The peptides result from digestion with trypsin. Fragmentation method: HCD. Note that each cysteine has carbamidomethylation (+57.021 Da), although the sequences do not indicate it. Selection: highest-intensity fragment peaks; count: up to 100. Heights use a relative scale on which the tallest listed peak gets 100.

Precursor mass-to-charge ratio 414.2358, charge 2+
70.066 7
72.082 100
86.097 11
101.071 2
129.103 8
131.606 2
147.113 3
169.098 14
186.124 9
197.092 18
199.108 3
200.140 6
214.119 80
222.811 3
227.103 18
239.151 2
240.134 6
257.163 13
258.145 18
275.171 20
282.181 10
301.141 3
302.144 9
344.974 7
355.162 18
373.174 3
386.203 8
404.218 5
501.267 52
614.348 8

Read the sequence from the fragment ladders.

From precursor m/z 414.2358 and charge 2+, the neutral mass comes to 826.457 Da.

y series | from C-terminus | start H2O + H+ (19.018):
y1 147.113: +128.095 = K
y2 275.171: +128.058 = Q
y3 404.218: +129.047 = E
y4 501.267: +97.049 = P
y5 614.348: +113.081 = L/I
Last y ion to whole peptide (MH+): 213.12 = possibly G + R, or N + V

Combined: <gap 213.12>LPEQK. These steps give only the mass of each gap. L = Leu or Ile.

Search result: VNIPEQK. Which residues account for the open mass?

The gap of 213.12 is VN, calculated 213.111.
Total: 826.455 Da calculated, 826.457 Da from the precursor.

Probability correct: 0.99
Peak assignments: 72.082 immonium V, 214.119 b2, 501.267 y4, 275.171 y2, 258.145 y2-NH3, 355.162 internal PEQ, 197.092 b2-NH3, 227.103 internal PE, 257.163 y2-H2O, 86.097 immonium L/I, 186.124 a2, 614.348 y5, 386.203 y3-H2O, 129.103 y1-H2O, 70.066 immonium P, 404.218 y3, 199.108 internal PE-CO, 147.113 y1, 101.071 immonium Q